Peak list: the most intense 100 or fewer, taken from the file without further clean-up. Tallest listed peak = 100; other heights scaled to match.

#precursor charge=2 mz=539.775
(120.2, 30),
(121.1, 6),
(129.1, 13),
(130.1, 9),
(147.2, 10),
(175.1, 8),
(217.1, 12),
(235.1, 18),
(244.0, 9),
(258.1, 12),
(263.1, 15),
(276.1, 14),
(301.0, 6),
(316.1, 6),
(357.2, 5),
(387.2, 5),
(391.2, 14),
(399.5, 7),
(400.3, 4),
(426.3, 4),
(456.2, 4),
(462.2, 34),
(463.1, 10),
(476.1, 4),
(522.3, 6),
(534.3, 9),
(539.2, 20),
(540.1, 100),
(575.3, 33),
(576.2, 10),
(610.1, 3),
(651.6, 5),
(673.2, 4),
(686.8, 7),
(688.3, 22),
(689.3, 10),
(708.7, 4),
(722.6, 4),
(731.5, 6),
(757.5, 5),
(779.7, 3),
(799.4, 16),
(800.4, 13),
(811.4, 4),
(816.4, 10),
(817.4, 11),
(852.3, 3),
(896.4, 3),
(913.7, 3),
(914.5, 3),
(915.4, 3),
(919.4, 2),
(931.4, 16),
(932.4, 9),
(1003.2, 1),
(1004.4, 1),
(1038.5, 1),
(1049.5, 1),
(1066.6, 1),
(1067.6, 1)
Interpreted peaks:
| m/z | ion |
|---|---|
| 129.1 | y1-18 |
| 147.2 | y1 |
| 235.1 | a2 |
| 258.1 | y2-18 |
| 263.1 | b2 |
| 276.1 | y2 |
| 387.2 | y3-18 |
| 391.2 | b3 |
| 462.2 | y4 |
| 463.1 | y4 iso1 |
| 575.3 | y5 |
| 576.2 | y5 iso1 |
| 688.3 | y6 |
| 689.3 | y6 iso1 |
| 816.4 | y7 |
| 931.4 | y8 |
| 932.4 | b8 |
Interpretation: FDQLLGEEK, probability 99%
PTMs: none
Intensity explained: 42%
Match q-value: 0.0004
Measured neutral mass: 1077.535 Da

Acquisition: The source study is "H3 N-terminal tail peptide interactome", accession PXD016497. The analysed material came from Xenopus laevis. Recorded for this sample: material: egg extract; extract: biotinylated H3.3 N-terminal tail peptide pull-down, streptavidin beads. Enzyme used for proteolysis: trypsin. The instrument in this experiment was Orbitrap Fusion; ions were fragmented by HCD. Fragment masses are of low resolution, good to about 0.5 m/z.